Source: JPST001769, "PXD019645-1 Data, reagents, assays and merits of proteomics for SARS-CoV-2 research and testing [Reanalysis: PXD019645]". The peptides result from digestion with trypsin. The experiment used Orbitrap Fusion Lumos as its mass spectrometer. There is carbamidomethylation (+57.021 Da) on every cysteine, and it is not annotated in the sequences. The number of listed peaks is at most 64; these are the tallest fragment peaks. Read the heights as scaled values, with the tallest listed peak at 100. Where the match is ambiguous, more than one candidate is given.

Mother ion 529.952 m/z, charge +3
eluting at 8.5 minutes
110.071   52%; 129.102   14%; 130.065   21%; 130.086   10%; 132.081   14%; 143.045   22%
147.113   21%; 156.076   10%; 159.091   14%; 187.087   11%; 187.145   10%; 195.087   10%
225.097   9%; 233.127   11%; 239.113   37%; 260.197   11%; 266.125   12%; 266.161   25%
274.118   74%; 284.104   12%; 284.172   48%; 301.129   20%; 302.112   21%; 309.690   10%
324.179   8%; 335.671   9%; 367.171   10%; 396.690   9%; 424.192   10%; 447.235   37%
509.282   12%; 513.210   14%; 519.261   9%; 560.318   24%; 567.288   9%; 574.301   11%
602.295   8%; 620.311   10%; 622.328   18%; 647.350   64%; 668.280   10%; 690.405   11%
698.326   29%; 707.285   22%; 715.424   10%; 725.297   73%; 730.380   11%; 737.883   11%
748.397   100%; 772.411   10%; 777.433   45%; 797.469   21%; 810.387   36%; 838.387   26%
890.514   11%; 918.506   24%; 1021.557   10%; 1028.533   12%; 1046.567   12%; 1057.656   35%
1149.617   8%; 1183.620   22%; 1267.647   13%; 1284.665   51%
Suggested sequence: LTSHQMLSSTEILK (99%)
Chemical formula: C68H118N18O23S | Monoisotopic mass: 1586.8338 Da
Assigned peaks: immonium H at 110.07, y1-H2O at 129.10, y1-NH3 at 130.09, y1 at 147.11, y3++ at 187.15, y2 at 260.20, b5 at 567.29, y6 at 690.41, b6 at 698.33, y13++ at 737.88, y7 at 777.43, y8 at 890.51, y9 at 1021.56, y10 at 1149.62